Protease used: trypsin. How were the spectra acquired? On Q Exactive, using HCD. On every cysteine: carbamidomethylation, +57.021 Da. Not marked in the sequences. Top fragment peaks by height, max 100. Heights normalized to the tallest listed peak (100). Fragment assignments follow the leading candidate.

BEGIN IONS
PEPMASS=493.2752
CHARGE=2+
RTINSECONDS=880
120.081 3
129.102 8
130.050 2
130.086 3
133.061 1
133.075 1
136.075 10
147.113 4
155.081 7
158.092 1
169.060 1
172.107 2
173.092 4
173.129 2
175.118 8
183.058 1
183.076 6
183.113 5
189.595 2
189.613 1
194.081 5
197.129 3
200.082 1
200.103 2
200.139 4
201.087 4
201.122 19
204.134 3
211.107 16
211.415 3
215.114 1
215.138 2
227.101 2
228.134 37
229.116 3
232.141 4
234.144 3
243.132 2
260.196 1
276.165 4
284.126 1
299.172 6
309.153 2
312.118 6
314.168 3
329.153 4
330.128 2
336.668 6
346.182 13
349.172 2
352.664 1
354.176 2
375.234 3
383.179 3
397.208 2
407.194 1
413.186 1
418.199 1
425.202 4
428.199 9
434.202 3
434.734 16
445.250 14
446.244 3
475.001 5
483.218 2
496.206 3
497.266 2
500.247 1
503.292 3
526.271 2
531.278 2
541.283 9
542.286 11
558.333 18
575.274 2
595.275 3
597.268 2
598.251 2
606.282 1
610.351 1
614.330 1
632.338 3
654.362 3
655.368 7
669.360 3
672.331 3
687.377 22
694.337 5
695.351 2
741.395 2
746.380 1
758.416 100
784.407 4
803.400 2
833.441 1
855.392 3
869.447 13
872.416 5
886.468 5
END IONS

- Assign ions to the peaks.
  175.118 [y1], 232.141 [y2], 346.182 [y3], 445.250 [y4], 558.333 [y5], 687.377 [y6], 758.416 [y7], 886.468 [y8], 228.134 [b2], 299.172 [b3], 158.092 [y1-NH3], 215.114 [y2-NH3], 329.153 [y3-NH3], 669.360 [y6-H2O], 869.447 [y8-NH3], 434.734 [y8-H2O++], 211.107 [b2-NH3], 200.139 [a2], 172.107 [internal QA-CO], 173.092 [internal AE-CO], 183.076 [internal AE-H2O], 200.103 [internal QA], 201.087 [internal AE], 215.138 [internal EL-CO], 243.132 [internal EL], 314.168 [internal AEL]

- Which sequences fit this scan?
  VQAELVNGR
Confidence: 0.99

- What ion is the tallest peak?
  The annotation at m/z 758.416 is y7, which stands for the last 7 residues (AELVNGR), charge 1+.

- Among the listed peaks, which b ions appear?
  b2 and b3.

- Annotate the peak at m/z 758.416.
  mz=758.416; ion=y7; description=the last 7 residues (AELVNGR), charge 1+

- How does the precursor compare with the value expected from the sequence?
  By calculation the m/z is 493.2749, which means an error of +0.6 ppm.